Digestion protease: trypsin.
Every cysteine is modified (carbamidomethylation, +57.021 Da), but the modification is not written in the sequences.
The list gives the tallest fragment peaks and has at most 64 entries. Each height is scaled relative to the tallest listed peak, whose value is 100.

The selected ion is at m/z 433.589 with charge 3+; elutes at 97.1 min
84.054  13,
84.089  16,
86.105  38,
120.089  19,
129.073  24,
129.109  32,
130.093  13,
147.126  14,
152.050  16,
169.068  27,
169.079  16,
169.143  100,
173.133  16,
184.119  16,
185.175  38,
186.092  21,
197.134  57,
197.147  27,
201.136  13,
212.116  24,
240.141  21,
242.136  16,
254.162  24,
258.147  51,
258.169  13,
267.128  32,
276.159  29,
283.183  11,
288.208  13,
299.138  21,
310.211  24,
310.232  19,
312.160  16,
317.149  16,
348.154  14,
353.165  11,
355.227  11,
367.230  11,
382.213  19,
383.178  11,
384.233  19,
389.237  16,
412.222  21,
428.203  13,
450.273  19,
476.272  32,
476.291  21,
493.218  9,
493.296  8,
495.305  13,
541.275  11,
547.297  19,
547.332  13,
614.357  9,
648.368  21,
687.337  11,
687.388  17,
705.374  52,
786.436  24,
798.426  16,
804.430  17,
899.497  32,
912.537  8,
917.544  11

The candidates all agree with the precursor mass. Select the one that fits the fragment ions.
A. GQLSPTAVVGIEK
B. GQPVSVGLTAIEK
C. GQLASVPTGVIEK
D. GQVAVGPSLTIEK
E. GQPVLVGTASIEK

E fits best. Tally of matched b and y ions: 2 for A, 4 for B, 2 for C, 2 for D and 8 for E.

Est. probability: 99%
Fragment annotation: 276.16 y2, 389.24 y3, 476.27 y4, 648.37 y6, 705.37 y7, 804.43 y8, 917.54 y9, 382.21 b4, 495.31 b5, 258.15 y2-H2O, 786.44 y8-H2O, 450.27 y9-H2O²⁺, 317.15 int(GTAS)